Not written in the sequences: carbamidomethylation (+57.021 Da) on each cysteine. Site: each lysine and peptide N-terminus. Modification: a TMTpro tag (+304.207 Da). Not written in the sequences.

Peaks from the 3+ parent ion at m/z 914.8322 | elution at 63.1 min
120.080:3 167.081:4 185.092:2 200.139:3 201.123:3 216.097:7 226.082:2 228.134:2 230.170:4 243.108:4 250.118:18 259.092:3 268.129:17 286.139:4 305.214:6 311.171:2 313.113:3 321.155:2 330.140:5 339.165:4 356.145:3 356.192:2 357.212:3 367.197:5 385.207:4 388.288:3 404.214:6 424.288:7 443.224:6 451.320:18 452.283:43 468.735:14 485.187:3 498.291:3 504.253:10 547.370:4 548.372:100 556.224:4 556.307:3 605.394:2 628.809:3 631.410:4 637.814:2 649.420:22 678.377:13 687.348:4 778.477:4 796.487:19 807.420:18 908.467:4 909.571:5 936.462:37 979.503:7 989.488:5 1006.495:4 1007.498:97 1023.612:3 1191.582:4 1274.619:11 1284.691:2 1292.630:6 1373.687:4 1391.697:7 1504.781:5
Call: FPEEEAPSTVLSQNLFTPK
Confidence: confident
PTMs: only the fixed ones
Elemental formula: C113[13C]14H198N24[15N]4O38
Mass error: -0.9 ppm
Share of listed intensity explained: 84%
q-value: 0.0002
From protein: Dolichyl-diphosphooligosaccharide--protein glycosyltransferase subunit 2 (RPN2, P04844)
Protein's organism: Homo sapiens
Observed mass: 2741.475 Da
Order not shown by the fragments: P2-E3, P7-S8, S12-Q13
Fragment assignments: 451.320 is y1+, 548.372 is y2+, 649.420 is y3+, 796.487 is y4+, 909.571 is y5+, 1023.612 is y6+, 452.283 is b1+, 678.377 is b3+, 807.420 is b4+, 936.462 is b5+, 1007.498 is b6+, 1191.582 is b8+, 1292.630 is b9+, 1391.697 is b10+, 1504.781 is b11+, 631.410 is y3-H2O+, 778.477 is y4-H2O+, 989.488 is b6-H2O+, 1274.619 is b9-H2O+, 1373.687 is b10-H2O+, 424.288 is a1+, 908.467 is a5+, 979.503 is a6+, 167.081 is int(PS-H2O), 185.092 is int(PS), 200.139 is int(NL-CO), 201.123 is int(TV), 216.097 is int(SQ), 228.134 is int(NL), 243.108 is int(QN), 259.092 is int(EE), 268.129 is int(PST-H2O), 286.139 is int(PST), 330.140 is int(SQN), 356.145 is int(PEE), 356.192 is int(QNL), 385.207 is int(PSTV), 443.224 is int(LSQN), 485.187 is int(PEEE), 498.291 is int(PSTVL), 556.224 is int(PEEEA), 120.080 is F immonium, 305.214 is whole tag

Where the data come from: Organism(s): Homo sapiens. Sample details: strain: SK-N-BE(2)C; material: cells; medium: DMEM with 10% fetal bovine serum; mixed conditions: Regorafenib vs DMSO vehicle, DHODH shRNA knockdown vs LacZ control; fraction: fraction 7. Digested with trypsin. Mass spectrometer Orbitrap Fusion Lumos, fragmentation HCD.